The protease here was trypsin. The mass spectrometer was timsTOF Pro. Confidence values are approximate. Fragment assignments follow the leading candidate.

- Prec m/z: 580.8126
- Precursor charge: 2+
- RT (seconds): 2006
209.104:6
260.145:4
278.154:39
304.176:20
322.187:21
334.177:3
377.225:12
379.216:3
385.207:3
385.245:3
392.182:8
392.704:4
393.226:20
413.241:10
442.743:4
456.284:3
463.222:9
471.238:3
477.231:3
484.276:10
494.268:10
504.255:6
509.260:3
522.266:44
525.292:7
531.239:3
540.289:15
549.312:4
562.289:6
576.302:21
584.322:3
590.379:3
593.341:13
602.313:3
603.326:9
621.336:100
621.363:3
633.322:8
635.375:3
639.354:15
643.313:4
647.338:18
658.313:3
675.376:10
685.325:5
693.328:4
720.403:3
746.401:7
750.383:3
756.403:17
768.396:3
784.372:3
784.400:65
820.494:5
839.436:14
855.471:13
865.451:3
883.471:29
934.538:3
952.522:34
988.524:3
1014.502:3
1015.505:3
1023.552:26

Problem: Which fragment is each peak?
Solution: 278.154 y2; 377.225 y3; 540.289 y4; 639.354 y5; 768.396 y6; 839.436 y7; 952.522 y8; 1023.552 y9; 209.104 b2; 322.187 b3; 393.226 b4; 522.266 b5; 621.336 b6; 784.400 b7; 392.704 b7++; 883.471 b8; 1014.502 b9; 260.145 y2-H2O; 750.383 y6-H2O; 304.176 b3-H2O; 504.255 b5-H2O; 603.326 b6-H2O; 865.451 b8-H2O; 593.341 a6; 756.403 a7; 855.471 a8; 385.207 int. ALAE; 392.182 int. EVY; 413.241 int. LAEV; 463.222 int. AEVY; 1015.505 b9 iso1

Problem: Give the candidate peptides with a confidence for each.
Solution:
* HALAEVYVMK (99%)

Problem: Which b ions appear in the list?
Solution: b2, b3, b4, b5, b6, b7, b8 and b9.

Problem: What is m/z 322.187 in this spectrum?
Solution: mz=322.187; ion=b3; description=the first 3 residues (HAL), charge 1+